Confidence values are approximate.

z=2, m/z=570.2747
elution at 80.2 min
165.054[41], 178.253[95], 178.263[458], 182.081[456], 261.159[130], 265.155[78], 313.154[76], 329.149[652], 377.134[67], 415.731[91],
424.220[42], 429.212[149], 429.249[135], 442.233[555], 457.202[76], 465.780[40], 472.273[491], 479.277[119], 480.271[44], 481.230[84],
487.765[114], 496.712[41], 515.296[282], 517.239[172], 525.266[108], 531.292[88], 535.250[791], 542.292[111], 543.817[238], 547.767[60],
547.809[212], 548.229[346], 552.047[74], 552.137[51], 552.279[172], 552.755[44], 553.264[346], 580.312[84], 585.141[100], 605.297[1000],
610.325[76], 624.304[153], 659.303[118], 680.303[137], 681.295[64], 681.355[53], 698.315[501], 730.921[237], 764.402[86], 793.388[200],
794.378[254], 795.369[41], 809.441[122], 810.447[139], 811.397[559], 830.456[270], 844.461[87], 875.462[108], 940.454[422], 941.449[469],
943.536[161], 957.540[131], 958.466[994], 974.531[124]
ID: AFTNTYLFY (confidence 0.99)
Molecular formula: C57H74N10O15 | Explained intensity: 53% | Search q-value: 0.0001 | Source protein: Transmembrane channel-like protein 8 (TMC8, Q8IU68) | Taxon: Homo sapiens | Order not shown by the fragments: A1-T5
Annotated peaks: y4 = 605.297; b8 = 958.466; b5 = 535.250; y2 = 329.149; b7 = 811.397; y3 = 442.233; b6 = 698.315; b8-H2O M+1 = 941.449; y1 = 182.081; b8-H2O = 940.454; b7-NH3 = 794.378; b7-H2O = 793.388; b5-H2O = 517.239; b6-H2O = 680.303; int LF = 261.159; y3-H2O = 424.220

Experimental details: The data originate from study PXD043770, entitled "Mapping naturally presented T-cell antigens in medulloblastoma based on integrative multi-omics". The sample derives from Homo sapiens. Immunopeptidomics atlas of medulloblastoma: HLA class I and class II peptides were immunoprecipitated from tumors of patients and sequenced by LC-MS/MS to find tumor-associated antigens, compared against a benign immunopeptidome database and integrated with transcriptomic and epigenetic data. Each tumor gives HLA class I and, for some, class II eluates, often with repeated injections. Recorded for this sample: material: brain tumor tissue; clinical group: medulloblastoma; extract: HLA class I immunoprecipitation (W6/32). Digestion: none; peptides measured without protease treatment. Fragmentation: CID; instrument: Orbitrap Fusion Lumos.